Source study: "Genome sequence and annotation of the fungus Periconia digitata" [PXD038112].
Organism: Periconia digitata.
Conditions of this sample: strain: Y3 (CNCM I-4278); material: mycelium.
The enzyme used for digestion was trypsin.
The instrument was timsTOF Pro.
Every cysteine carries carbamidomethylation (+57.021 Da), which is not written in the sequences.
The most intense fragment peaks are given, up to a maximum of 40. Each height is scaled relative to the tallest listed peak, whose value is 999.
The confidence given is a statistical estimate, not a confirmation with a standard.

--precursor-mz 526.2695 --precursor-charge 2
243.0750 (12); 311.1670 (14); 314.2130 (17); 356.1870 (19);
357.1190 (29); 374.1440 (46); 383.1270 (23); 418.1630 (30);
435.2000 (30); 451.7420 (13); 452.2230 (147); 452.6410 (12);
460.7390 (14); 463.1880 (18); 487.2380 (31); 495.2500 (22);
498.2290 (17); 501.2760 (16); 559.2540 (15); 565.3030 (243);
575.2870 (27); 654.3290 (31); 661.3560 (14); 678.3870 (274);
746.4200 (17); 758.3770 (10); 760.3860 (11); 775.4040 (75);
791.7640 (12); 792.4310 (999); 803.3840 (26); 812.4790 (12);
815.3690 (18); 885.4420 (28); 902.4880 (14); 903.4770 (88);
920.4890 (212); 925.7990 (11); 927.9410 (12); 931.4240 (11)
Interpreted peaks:
y(3): 452.22
y(4): 565.30
y(5): 678.39
y(6): 792.43
y(7): 920.49
b(3): 374.14
b(4): 487.24
y(3)-NH3: 435.20
y(5)-NH3: 661.36
y(6)-NH3: 775.40
y(7)-NH3: 903.48
b(2)-NH3: 243.08
b(3)-NH3: 357.12
Best hit: MQNLINYR
Probability: 99%
Modifications: none; Calculated mass: 1050.5280 Da; Mass error: -3.4 ppm; Bond coverage: 5 of 7; Species: Periconia digitata; Residues the ladder does not order: N6-R8